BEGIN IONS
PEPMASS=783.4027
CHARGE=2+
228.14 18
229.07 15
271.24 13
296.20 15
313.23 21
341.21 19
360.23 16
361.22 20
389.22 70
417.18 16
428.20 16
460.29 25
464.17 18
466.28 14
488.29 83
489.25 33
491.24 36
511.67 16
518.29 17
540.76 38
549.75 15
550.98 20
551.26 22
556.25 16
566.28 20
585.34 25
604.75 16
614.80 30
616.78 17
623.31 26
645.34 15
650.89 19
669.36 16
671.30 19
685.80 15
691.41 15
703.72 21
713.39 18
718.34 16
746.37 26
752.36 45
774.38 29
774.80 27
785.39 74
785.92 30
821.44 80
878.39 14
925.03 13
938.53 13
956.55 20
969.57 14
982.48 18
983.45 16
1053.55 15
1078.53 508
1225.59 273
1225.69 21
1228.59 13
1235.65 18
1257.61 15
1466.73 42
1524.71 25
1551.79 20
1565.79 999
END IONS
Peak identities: 228.14 -> b3; 389.22 -> int(AGIF); 460.29 -> a5; 488.29 -> b5; 491.24 -> y7(2+); 585.34 -> b6; 821.44 -> y6; 1078.53 -> y8; 1225.59 -> y9; 1466.73 -> y12
Top candidate: VAGIFPC[Carbamidomethyl]PTFK[hydroxyisobutyryl]DK [low, 45%] / VAGIFPC[Carbamidomethyl]PTFKDK[hydroxyisobutyryl] [low, 45%]
Localization is not certain.
Protein: Putative lipid scramblase CLPTM1 (Clptm1, Q8VBZ3)
Protein positions: 448-460
Precursor neutral mass: 1564.791 Da

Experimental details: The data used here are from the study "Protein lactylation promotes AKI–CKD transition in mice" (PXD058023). Sampled organism(s): Mus musculus. Sample details: material: kidney. Cleavage enzyme: trypsin. Note that the instrument was timsTOF Pro. Fragment peaks have been charge-reduced to 1+ wherever their charge could be determined.